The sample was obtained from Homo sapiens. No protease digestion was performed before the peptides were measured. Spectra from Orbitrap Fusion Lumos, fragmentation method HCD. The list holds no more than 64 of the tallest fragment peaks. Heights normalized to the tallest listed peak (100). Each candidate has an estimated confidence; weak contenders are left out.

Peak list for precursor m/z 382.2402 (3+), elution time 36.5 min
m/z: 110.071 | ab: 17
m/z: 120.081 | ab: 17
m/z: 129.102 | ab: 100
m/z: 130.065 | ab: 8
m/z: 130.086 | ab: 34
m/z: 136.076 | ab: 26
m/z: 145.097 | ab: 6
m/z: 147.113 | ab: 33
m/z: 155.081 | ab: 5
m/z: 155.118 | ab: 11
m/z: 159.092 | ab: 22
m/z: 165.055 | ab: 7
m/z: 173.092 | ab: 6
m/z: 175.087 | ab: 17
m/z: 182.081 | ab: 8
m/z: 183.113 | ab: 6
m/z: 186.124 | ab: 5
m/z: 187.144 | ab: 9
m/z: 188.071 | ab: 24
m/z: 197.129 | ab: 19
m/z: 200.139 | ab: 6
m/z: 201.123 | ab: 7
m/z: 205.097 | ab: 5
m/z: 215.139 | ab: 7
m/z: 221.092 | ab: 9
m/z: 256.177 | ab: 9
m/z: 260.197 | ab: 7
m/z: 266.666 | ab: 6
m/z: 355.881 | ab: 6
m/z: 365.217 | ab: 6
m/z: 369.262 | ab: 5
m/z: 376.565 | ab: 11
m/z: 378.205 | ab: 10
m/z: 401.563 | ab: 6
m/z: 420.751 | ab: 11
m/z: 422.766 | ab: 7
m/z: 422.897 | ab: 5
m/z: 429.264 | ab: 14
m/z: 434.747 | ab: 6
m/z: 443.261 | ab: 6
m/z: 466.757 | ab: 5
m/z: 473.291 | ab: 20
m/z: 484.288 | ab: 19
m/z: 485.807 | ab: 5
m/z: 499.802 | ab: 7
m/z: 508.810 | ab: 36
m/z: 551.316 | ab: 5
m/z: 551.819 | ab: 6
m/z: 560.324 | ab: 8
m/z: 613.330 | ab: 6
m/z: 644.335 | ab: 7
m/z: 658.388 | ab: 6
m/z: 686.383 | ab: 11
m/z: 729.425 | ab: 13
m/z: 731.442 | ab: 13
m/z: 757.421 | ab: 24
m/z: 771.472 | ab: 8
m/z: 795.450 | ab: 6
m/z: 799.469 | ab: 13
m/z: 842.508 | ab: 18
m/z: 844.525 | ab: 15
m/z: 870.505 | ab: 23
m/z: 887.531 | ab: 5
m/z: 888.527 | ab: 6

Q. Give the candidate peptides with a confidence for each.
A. KATLDRSLLK - 0.99

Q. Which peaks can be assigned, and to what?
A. y1-H2O (129.102), y9^2+ (508.810), y1-NH3 (130.086), y1 (147.113), y8^2+ (473.291), y7 (844.525), y6 (731.442), precursor-NH3^3+ (376.565), b7-NH3^2+ (378.205), y3^2+ (187.144), y2 (260.197), b9^2+ (499.802), y7^2+ (422.766), b2-NH3 (183.113), b8^2+ (443.261), b2 (200.139), b8-NH3^2+ (434.747)

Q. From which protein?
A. Thiosulfate sulfurtransferase (TST, Q16762), residues 154 to 163.

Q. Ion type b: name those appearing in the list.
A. b2, b8 and b9.